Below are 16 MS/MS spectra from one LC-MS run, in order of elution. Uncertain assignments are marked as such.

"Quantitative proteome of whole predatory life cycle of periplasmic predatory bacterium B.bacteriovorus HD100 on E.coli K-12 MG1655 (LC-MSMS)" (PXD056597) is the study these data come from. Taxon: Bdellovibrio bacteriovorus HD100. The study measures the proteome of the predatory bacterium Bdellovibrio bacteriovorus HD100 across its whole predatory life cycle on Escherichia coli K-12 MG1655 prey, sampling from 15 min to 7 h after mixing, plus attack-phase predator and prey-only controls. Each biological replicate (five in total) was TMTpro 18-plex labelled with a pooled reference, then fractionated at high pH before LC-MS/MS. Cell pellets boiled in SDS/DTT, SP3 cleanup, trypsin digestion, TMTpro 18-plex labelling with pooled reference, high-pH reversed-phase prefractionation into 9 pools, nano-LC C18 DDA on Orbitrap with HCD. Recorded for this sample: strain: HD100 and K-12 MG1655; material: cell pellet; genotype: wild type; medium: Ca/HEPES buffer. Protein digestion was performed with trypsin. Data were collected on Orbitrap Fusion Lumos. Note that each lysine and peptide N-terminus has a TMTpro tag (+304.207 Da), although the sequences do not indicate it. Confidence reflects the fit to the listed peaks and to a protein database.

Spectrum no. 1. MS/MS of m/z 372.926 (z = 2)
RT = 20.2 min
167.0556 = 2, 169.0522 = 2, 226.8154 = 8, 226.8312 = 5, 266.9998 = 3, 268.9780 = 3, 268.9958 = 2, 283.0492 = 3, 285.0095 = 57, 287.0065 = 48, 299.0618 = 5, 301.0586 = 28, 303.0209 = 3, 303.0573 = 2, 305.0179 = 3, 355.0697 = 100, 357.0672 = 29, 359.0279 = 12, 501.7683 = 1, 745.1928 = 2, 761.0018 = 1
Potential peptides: no confident match
Neutral mass: 743.837 Da

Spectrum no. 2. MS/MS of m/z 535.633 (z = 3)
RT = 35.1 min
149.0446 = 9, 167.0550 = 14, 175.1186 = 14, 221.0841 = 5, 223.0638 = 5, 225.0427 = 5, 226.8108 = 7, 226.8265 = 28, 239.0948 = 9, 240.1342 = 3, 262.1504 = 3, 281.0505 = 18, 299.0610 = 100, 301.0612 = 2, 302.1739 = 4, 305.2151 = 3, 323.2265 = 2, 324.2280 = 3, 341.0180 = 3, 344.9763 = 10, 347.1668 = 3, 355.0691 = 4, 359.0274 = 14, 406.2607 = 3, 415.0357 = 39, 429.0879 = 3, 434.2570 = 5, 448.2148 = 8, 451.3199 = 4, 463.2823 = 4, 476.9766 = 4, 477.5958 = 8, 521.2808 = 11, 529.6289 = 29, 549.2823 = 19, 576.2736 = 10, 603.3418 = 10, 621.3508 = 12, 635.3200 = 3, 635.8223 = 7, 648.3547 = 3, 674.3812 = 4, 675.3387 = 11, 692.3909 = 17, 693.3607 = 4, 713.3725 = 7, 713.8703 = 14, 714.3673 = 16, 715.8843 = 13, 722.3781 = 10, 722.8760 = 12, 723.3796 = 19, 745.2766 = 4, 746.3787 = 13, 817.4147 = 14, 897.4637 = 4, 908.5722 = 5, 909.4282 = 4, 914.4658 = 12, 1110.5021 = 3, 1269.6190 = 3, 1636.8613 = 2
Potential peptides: unknown
Neutral mass: 1603.877 Da
Seems to contain ions of: GTASAPAAVQTGDR, charge 3, m/z 535.95; its peaks: y1 175.1186, y3 347.1668, y4 448.2148, b2 463.2823, y5 576.2736, b4 621.3508, y6 675.3387, b5 692.3909, y7 746.3787, y8 817.4147, y9 914.4658

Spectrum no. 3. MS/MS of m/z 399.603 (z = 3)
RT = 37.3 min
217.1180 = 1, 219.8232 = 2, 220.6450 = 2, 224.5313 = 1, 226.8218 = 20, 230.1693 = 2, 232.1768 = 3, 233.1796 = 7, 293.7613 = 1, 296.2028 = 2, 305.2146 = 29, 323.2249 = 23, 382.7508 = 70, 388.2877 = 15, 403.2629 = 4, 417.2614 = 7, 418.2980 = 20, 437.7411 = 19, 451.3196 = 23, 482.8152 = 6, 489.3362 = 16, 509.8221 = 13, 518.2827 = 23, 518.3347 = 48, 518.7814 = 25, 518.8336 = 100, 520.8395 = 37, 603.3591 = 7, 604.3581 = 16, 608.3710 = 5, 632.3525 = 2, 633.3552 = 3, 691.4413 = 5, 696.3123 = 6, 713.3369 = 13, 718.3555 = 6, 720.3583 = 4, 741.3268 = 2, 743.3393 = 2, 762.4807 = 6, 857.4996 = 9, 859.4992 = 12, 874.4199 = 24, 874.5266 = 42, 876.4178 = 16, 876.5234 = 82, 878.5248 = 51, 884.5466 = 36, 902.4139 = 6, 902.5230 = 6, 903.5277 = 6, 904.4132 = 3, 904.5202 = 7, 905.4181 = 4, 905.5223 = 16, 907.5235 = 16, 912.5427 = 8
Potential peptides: none found
Neutral mass: 1195.787 Da

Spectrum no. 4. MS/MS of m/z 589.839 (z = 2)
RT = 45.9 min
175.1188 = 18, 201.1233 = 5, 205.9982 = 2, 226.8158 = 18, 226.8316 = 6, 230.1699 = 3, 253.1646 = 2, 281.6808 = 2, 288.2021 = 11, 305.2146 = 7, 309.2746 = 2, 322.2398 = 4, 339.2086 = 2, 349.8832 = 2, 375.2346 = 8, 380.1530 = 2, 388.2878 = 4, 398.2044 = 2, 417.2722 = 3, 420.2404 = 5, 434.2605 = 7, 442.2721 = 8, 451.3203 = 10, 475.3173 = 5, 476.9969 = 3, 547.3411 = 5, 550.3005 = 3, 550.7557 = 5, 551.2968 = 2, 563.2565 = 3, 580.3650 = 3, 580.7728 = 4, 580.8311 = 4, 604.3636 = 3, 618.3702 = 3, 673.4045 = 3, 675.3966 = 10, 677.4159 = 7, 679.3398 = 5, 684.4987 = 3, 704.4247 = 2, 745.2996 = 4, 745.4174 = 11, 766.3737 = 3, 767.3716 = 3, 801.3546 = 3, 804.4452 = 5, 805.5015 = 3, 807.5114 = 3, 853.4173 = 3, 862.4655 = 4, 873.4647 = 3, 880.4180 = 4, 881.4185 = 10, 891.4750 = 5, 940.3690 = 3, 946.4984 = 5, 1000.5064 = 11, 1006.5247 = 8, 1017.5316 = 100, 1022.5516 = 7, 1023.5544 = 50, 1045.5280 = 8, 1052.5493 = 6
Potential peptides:
- EIQESLR (85%)
- something else (15%)
Cleavages seen: 6 of 6; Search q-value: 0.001; Protein match: GYF domain-containing protein (Bd2105, Q6MLA9); Organism: Bdellovibrio bacteriovorus; Neutral mass: 1177.663 Da; Residues whose order the peaks leave open: none
Explained peaks:
175.1188 → y1
745.4174 → y6
288.2021 → y2
675.3966 → b3
375.2346 → y3
434.2605 → b1
305.2146 → whole tag
891.4750 → b5
547.3411 → b2
804.4452 → b4
580.8311 → precursor-18^2+
873.4647 → b5-18

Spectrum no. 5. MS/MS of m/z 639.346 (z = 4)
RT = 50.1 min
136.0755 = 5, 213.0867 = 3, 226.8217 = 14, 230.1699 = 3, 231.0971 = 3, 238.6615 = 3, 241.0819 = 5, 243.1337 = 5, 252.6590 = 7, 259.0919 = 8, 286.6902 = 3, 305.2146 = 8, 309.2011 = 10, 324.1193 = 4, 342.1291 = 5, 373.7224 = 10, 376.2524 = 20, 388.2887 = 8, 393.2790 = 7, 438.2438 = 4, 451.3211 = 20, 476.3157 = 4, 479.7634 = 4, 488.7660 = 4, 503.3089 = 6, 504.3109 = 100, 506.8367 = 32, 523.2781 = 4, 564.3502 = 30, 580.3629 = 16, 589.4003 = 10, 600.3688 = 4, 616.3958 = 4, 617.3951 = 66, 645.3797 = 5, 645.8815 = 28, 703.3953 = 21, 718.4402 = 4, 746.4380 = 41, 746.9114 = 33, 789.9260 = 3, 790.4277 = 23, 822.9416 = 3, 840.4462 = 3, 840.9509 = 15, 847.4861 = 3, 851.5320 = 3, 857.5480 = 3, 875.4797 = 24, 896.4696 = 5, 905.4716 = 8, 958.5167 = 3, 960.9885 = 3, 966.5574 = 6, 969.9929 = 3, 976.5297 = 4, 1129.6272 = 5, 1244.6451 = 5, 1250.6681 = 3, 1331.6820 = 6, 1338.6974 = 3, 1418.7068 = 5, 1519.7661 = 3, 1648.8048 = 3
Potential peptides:
- AQIQEDYQKEM(+15.99)DK (85%)
- something else (15%)
Cleavages seen: 6 of 12; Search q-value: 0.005; Neutral mass: 2553.355 Da; Residues whose order the peaks leave open: D6-D12
Explained peaks:
504.3109 → b2
617.3951 → b3
451.3211 → y1
376.2524 → b1
840.9509 → y8^2+
589.4003 → a3
305.2146 → whole tag
905.4716 → y9^2+
136.0755 → immonium Y
476.3157 → a2
600.3688 → b3-17
960.9885 → y10-17^2+

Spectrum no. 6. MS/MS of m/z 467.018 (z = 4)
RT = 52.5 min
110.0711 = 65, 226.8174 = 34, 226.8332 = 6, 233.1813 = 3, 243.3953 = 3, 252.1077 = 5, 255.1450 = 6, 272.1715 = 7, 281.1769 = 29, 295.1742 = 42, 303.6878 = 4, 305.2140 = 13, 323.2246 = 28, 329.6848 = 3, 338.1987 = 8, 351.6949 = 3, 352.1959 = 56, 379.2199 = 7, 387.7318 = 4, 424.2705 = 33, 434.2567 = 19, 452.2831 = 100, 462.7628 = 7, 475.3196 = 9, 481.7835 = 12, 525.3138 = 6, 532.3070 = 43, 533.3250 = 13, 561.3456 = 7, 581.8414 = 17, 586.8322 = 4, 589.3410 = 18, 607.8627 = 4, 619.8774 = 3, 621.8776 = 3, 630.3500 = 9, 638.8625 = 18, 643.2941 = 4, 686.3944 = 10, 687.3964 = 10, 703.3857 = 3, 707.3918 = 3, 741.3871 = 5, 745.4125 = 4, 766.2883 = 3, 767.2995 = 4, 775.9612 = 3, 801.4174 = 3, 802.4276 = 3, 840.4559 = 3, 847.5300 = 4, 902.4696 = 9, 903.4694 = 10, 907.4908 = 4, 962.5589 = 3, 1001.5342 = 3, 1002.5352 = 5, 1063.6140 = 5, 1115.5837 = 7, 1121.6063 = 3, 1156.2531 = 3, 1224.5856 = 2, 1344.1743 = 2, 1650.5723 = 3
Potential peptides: unknown
Neutral mass: 1864.043 Da

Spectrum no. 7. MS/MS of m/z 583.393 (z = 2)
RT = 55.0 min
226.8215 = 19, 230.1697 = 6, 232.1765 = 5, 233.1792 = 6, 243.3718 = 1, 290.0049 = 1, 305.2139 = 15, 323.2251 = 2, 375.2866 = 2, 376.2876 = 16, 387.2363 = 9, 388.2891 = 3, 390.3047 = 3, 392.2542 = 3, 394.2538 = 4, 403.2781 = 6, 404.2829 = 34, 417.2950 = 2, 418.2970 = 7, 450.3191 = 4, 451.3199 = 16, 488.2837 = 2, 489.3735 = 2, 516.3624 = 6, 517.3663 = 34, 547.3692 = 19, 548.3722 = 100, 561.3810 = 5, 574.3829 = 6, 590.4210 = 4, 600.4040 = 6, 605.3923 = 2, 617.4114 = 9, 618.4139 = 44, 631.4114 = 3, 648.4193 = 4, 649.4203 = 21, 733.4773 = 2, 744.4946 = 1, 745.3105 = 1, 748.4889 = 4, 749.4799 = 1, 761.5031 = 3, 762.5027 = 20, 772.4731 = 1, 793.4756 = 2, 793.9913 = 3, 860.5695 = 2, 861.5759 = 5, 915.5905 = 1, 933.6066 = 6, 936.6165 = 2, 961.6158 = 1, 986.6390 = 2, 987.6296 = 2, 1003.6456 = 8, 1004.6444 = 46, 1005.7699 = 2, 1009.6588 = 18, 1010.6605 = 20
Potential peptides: no peptide assigned
Neutral mass: 1164.771 Da

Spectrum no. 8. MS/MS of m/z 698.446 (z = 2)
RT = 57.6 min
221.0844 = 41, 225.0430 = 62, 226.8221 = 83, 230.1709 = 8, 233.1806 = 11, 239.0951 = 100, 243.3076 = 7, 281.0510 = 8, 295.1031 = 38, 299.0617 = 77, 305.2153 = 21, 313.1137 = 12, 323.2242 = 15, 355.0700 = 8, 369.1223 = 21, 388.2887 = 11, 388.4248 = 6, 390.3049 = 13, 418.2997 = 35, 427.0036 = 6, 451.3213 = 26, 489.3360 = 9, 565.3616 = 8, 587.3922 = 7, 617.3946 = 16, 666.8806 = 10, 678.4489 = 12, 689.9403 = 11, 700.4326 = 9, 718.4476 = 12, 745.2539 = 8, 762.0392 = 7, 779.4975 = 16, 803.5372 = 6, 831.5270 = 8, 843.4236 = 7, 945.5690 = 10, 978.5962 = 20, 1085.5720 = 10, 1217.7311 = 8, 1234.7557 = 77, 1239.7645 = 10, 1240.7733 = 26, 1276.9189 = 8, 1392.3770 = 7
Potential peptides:
- LAQTLNK (95%)
Cleavages seen: 6 of 6; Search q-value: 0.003; Protein match: Phosphoribosylformylglycinamidine cyclo-ligase (purM, Q6MIZ3); Organism: Bdellovibrio bacteriovorus; Neutral mass: 1394.877 Da; Residues whose order the peaks leave open: none
Explained peaks:
418.2997 → b1
451.3213 → y1
305.2153 → whole tag
978.5962 → y6
617.3946 → b3
779.4975 → y4
390.3049 → a1
718.4476 → b4
678.4489 → y3
689.9403 → precursor-17^2+
945.5690 → b6
700.4326 → b4-18
489.3360 → b2
565.3616 → y2
831.5270 → b5
803.5372 → a5

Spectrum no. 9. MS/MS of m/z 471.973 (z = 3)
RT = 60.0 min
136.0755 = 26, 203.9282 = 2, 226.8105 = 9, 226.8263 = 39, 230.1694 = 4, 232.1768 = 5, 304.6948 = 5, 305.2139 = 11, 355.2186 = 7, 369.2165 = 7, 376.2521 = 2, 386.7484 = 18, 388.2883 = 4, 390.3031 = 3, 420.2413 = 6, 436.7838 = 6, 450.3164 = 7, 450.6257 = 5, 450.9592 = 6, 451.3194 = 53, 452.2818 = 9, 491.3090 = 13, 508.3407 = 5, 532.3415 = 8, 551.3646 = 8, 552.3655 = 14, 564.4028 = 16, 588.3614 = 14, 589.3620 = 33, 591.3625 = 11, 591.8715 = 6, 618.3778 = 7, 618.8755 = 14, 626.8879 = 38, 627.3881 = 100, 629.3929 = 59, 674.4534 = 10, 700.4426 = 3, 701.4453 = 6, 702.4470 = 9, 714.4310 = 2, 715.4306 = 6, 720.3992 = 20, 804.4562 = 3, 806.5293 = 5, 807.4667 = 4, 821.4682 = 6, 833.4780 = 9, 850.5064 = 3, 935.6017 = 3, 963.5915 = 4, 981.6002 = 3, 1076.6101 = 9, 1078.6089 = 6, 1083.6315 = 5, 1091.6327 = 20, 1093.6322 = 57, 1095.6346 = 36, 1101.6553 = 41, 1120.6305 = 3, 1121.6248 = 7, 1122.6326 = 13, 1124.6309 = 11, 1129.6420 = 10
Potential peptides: unknown
Neutral mass: 1412.897 Da

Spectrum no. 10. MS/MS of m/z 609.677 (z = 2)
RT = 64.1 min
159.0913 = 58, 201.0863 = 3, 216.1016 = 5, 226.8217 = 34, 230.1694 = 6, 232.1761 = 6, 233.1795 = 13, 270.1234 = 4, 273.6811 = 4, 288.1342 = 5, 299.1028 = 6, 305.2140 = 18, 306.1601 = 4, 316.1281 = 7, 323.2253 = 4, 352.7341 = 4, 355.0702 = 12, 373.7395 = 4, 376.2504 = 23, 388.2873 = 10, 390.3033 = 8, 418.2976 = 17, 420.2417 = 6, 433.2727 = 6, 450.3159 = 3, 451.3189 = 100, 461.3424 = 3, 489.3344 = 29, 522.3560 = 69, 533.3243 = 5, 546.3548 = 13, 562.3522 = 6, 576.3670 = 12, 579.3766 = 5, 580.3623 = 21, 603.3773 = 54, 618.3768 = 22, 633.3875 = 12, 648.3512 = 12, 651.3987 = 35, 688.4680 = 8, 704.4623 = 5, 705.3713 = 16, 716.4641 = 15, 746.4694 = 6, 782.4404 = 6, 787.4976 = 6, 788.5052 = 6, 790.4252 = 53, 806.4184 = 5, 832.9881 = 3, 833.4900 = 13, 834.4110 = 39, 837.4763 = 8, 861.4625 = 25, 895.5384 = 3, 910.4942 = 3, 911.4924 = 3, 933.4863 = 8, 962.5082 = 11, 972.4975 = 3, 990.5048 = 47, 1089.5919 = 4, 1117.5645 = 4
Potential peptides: unknown
Neutral mass: 1217.339 Da
Seems to contain ions of: ALEGDAEWEAK, charge 3, m/z 609.66; its peaks: y1 451.3189, b2 489.3344, y2 522.3560, b3 618.3768, y3 651.3987, b5 790.4252, y4 837.4763, b6 861.4625, b7 990.5048

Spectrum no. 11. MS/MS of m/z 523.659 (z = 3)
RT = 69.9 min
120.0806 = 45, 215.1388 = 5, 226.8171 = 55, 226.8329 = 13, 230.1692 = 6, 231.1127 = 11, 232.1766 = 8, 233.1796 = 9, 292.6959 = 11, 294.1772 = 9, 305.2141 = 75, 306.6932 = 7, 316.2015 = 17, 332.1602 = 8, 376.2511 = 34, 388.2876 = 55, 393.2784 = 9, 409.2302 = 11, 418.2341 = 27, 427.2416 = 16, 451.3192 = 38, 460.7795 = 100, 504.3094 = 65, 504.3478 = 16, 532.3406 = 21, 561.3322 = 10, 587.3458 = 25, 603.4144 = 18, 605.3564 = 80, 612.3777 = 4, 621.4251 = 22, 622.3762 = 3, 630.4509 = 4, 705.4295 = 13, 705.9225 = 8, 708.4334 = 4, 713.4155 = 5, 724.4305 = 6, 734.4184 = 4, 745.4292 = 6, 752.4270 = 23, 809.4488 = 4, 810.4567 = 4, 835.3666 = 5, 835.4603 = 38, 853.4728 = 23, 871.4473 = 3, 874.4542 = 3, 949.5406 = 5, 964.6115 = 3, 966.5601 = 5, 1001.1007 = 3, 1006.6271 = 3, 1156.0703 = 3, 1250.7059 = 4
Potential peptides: no peptide assigned
Neutral mass: 1567.955 Da

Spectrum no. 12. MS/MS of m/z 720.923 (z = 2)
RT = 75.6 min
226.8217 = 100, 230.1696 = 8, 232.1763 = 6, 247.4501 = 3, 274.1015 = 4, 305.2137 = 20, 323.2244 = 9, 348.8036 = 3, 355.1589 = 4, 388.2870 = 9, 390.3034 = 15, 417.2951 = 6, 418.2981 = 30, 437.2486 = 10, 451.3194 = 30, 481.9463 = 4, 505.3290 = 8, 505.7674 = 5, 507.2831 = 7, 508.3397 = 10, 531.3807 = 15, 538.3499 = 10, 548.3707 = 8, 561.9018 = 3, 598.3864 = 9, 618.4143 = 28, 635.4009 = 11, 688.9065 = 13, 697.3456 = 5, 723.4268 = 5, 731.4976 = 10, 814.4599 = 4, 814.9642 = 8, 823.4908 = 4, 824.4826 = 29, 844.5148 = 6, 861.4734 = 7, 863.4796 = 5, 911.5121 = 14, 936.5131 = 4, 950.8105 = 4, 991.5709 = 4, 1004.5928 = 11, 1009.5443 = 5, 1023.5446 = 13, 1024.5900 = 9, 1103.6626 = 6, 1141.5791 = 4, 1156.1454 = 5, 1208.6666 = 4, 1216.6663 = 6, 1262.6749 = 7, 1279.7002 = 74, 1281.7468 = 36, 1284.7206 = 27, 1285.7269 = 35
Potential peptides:
- LSLISGEVYR (85%)
- something else (15%)
Cleavages seen: 6 of 9; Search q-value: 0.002; Protein match: Lipoprotein releasing system transmembrane protein (lolC, Q6MMY1); Organism: Bdellovibrio bacteriovorus; Neutral mass: 1439.831 Da; Residues whose order the peaks leave open: S5-E7, Y9-R10
Explained peaks:
418.2981 → b1
618.4143 → b3
305.2137 → whole tag
390.3034 → a1
1023.5446 → y9
1004.5928 → b7
437.2486 → y3
731.4976 → b4
505.3290 → b2
1103.6626 → b8
936.5131 → y8

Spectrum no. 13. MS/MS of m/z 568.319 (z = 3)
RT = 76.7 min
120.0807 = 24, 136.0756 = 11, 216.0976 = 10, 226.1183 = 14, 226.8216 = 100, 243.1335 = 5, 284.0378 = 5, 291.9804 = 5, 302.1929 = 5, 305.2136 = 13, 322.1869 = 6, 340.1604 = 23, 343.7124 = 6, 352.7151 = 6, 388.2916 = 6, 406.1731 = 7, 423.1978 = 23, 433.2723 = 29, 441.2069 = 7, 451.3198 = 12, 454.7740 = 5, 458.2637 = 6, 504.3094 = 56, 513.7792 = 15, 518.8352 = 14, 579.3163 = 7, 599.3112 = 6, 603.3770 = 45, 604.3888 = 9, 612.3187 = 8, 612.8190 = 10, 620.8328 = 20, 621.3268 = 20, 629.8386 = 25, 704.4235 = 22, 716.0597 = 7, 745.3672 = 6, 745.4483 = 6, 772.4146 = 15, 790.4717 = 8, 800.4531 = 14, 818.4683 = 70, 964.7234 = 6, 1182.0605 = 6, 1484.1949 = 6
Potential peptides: unidentified
Neutral mass: 1701.935 Da

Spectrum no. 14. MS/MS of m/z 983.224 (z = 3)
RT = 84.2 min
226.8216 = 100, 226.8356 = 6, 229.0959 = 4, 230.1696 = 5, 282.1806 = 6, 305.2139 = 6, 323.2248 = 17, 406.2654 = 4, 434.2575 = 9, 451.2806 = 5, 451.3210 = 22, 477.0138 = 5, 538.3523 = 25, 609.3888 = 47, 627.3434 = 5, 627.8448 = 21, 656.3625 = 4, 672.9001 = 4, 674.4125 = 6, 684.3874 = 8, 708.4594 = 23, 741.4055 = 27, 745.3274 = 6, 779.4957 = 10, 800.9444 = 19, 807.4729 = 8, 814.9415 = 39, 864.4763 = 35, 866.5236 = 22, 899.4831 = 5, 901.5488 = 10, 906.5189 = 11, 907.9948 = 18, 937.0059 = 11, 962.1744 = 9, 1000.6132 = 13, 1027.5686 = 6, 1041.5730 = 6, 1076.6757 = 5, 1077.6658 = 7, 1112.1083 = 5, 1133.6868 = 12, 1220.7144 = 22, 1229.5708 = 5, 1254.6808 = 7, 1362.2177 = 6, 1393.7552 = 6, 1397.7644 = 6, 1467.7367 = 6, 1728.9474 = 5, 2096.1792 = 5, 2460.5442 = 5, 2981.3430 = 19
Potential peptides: not identified
Neutral mass: 2946.650 Da

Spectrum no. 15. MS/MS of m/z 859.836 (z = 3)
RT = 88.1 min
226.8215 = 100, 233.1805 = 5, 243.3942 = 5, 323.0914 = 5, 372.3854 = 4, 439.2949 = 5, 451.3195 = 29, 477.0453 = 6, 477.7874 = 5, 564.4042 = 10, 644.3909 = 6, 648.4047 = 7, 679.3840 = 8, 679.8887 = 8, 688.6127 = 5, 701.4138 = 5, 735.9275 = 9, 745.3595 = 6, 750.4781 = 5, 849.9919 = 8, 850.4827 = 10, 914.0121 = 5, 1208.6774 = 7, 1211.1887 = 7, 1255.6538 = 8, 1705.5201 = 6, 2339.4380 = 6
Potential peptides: no reliable match
Neutral mass: 2576.486 Da

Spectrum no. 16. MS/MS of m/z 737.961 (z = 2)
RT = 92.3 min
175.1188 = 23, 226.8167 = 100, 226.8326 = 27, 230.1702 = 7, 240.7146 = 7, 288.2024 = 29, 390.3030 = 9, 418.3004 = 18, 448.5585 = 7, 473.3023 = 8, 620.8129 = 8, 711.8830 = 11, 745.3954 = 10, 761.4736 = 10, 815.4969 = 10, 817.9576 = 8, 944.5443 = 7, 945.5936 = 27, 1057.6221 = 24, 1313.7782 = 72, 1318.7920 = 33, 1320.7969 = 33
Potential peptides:
- LLETLAIELR (98%)
Cleavages seen: 7 of 9; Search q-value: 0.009; Protein match: Crp/Fnr family transcriptional regulator (Bd1300, Q6MNF7); Organism: Bdellovibrio bacteriovorus; Neutral mass: 1473.907 Da; Residues whose order the peaks leave open: L5-A6, I7-E8
Explained peaks:
288.2024 → y2
945.5936 → b6
1057.6221 → y9
175.1188 → y1
418.3004 → b1
815.4969 → y7
761.4736 → b4
390.3030 → a1
944.5443 → y8